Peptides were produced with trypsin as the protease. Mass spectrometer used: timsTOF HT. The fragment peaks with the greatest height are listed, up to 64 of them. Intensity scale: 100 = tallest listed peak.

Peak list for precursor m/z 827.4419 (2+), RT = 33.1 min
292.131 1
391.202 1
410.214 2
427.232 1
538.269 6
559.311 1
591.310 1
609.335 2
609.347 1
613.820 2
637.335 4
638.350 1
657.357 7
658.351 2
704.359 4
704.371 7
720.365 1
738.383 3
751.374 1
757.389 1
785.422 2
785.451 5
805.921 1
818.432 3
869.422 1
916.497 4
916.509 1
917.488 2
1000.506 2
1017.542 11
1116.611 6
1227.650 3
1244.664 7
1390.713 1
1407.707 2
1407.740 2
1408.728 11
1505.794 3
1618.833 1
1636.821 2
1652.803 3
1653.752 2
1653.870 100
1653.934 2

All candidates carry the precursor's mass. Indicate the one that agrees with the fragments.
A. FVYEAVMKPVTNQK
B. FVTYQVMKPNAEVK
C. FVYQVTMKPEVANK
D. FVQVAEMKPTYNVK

C, peptide FVYQVTMKPEVANK. The b and y ion matches total 4 for A, 7 for B, 13 for C and 2 for D.

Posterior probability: 0.99
Peaks accounted for:
* 657.36 = y6
* 785.45 = y7
* 916.50 = y8
* 1017.54 = y9
* 1116.61 = y10
* 1244.66 = y11
* 1407.74 = y12
* 704.37 = y12++
* 410.21 = b3
* 538.27 = b4
* 637.34 = b5
* 738.38 = b6
* 869.42 = b7
* 1000.51 = y9-NH3
* 1227.65 = y11-NH3
* 1390.71 = y12-NH3
* 720.37 = b6-H2O
* 818.43 = p-H2O++
* 1653.87 = p
* 391.20 = int(VYQ)